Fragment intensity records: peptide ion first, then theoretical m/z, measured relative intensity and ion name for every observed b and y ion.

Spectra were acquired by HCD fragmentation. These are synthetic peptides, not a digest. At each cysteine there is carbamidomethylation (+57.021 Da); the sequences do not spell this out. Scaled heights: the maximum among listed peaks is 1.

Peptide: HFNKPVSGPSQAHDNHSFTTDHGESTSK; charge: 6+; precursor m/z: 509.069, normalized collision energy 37
m/z: 147.11; Int: 0.64 (y1)
m/z: 234.14; Int: 0.42 (y2)
m/z: 249.12; Int: 0.04 (y7+++)
m/z: 264.14; Int: 0.03 (b4++)
m/z: 285.13; Int: 1.00 (b2)
m/z: 312.67; Int: 0.31 (b5++)
m/z: 335.19; Int: 0.14 (y3)
m/z: 362.20; Int: 0.37 (b6++)
m/z: 373.18; Int: 0.25 (y7++)
m/z: 399.18; Int: 0.17 (b3)
m/z: 405.72; Int: 0.02 (b7++)
m/z: 422.22; Int: 0.31 (y4)
m/z: 430.69; Int: 0.10 (y8++)
m/z: 434.23; Int: 0.21 (b8++)
m/z: 481.21; Int: 0.10 (y9++)
m/z: 501.58; Int: 0.11 (b14+++)
m/z: 526.27; Int: 0.11 (b10++)
m/z: 527.27; Int: 0.38 (b4)
m/z: 531.74; Int: 0.29 (y10++)
m/z: 539.59; Int: 0.11 (b15+++)
m/z: 551.27; Int: 0.13 (y5)
m/z: 585.28; Int: 0.05 (b16+++)
m/z: 600.59; Int: 0.08 (y16+++)
m/z: 605.27; Int: 0.12 (y11++)
m/z: 608.29; Int: 0.72 (y6)
m/z: 614.29; Int: 0.07 (b17+++)
m/z: 624.27; Int: 0.09 (y17+++)
m/z: 625.82; Int: 0.05 (b12++)
m/z: 648.79; Int: 0.11 (y12++)
m/z: 695.97; Int: 0.03 (y19+++)
m/z: 717.32; Int: 0.05 (y13++)
m/z: 728.32; Int: 0.06 (y20+++)
m/z: 745.35; Int: 0.34 (y7)
m/z: 747.32; Int: 0.04 (y21+++)
m/z: 751.86; Int: 0.03 (b14++)
m/z: 808.88; Int: 0.03 (b15++)
m/z: 809.36; Int: 0.06 (y23+++)
m/z: 831.85; Int: 0.05 (y15++)
m/z: 860.37; Int: 0.17 (y8)
m/z: 900.38; Int: 0.05 (y16++)
m/z: 961.42; Int: 0.11 (y9)
m/z: 1062.47; Int: 0.11 (y10)
m/z: 1209.54; Int: 0.04 (y11)
m/z: 1296.57; Int: 0.05 (y12)

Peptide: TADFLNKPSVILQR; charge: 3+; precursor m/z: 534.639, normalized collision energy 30
m/z: 173.09; Int: 0.48 (b2)
m/z: 175.12; Int: 0.22 (y1)
m/z: 288.12; Int: 0.25 (b3)
m/z: 303.18; Int: 0.07 (y2)
m/z: 406.75; Int: 0.10 (y7++)
m/z: 416.26; Int: 0.16 (y3)
m/z: 470.80; Int: 0.11 (y8++)
m/z: 527.82; Int: 0.08 (y9++)
m/z: 529.35; Int: 0.18 (y4)
m/z: 584.36; Int: 0.12 (y10++)
m/z: 657.90; Int: 0.19 (y11++)
m/z: 715.41; Int: 0.68 (y12++)
m/z: 750.93; Int: 0.19 (y13++)
m/z: 812.50; Int: 1.00 (y7)
m/z: 1054.64; Int: 0.09 (y9)

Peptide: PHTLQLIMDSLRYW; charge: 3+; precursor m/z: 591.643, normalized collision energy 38
m/z: 205.10; Int: 0.22 (y1)
m/z: 235.12; Int: 0.44 (b2)
m/z: 289.16; Int: 0.19 (b5++)
m/z: 336.17; Int: 0.14 (b3)
m/z: 345.70; Int: 0.04 (b6++)
m/z: 368.16; Int: 0.07 (y2)
m/z: 449.25; Int: 0.18 (b4)
m/z: 524.26; Int: 0.12 (y3)
m/z: 542.27; Int: 0.06 (y8++)
m/z: 577.31; Int: 0.60 (b5)
m/z: 637.35; Int: 0.17 (y4)
m/z: 690.39; Int: 0.74 (b6)
m/z: 724.38; Int: 0.66 (y5)
m/z: 803.48; Int: 0.07 (b7)
m/z: 839.40; Int: 0.68 (y6)
m/z: 970.45; Int: 1.00 (y7)
m/z: 1083.53; Int: 0.11 (y8)

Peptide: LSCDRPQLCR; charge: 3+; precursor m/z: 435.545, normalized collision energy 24
m/z: 175.12; Int: 0.01 (y1)
m/z: 201.12; Int: 0.06 (b2)
m/z: 316.64; Int: 0.01 (b5++)
m/z: 335.15; Int: 0.01 (y2)
m/z: 337.18; Int: 0.01 (y5++)
m/z: 415.23; Int: 0.05 (y6++)
m/z: 448.23; Int: 0.01 (y3)
m/z: 472.74; Int: 0.08 (y7++)
m/z: 552.76; Int: 0.54 (y8++)
m/z: 576.29; Int: 0.01 (y4)
m/z: 596.27; Int: 1.00 (y9++)
m/z: 632.28; Int: 0.01 (b5)
m/z: 673.35; Int: 0.01 (y5)
m/z: 857.39; Int: 0.01 (b7)

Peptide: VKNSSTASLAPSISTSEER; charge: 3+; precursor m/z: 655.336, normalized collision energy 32
m/z: 175.12; Int: 0.11 (y1)
m/z: 228.17; Int: 0.03 (b2)
m/z: 304.16; Int: 0.09 (y2)
m/z: 388.20; Int: 0.03 (b8++)
m/z: 480.26; Int: 0.03 (b10++)
m/z: 503.25; Int: 0.72 (y9++)
m/z: 520.24; Int: 0.11 (y4)
m/z: 538.76; Int: 0.06 (y10++)
m/z: 617.33; Int: 0.03 (b6)
m/z: 621.28; Int: 0.19 (y5)
m/z: 688.36; Int: 0.05 (b7)
m/z: 708.32; Int: 0.58 (y6)
m/z: 768.38; Int: 0.05 (y15++)
m/z: 775.39; Int: 0.20 (b8)
m/z: 821.40; Int: 0.25 (y7)
m/z: 868.92; Int: 0.05 (y17++)
m/z: 888.48; Int: 0.17 (b9)
m/z: 908.43; Int: 0.26 (y8)
m/z: 959.52; Int: 0.28 (b10)
m/z: 1005.48; Int: 1.00 (y9)
m/z: 1076.52; Int: 0.05 (y10)

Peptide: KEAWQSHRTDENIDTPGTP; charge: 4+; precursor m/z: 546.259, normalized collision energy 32
m/z: 116.07; Int: 1.00 (y1)
m/z: 217.12; Int: 0.05 (y2)
m/z: 258.14; Int: 0.01 (b2)
m/z: 274.14; Int: 0.01 (y3)
m/z: 329.18; Int: 0.03 (b3)
m/z: 371.19; Int: 0.01 (y4)
m/z: 413.87; Int: 0.02 (b10+++)
m/z: 434.21; Int: 0.01 (b7++)
m/z: 456.88; Int: 0.02 (b11+++)
m/z: 494.90; Int: 0.10 (b12+++)
m/z: 515.26; Int: 0.04 (b4)
m/z: 532.59; Int: 0.02 (b13+++)
m/z: 562.78; Int: 0.01 (b9++)
m/z: 570.93; Int: 0.13 (b14+++)
m/z: 604.62; Int: 0.07 (b15+++)
m/z: 620.30; Int: 0.05 (b10++)
m/z: 636.97; Int: 0.01 (b16+++)
m/z: 643.32; Int: 0.01 (b5)
m/z: 655.97; Int: 0.01 (b17+++)
m/z: 684.82; Int: 0.07 (b11++)
m/z: 685.31; Int: 0.06 (y18+++)
m/z: 730.35; Int: 0.01 (b6)
m/z: 741.84; Int: 0.37 (b12++)
m/z: 798.38; Int: 0.09 (b13++)
m/z: 855.90; Int: 0.25 (b14++)
m/z: 867.41; Int: 0.01 (b7)
m/z: 906.42; Int: 0.18 (b15++)
m/z: 983.46; Int: 0.05 (b17++)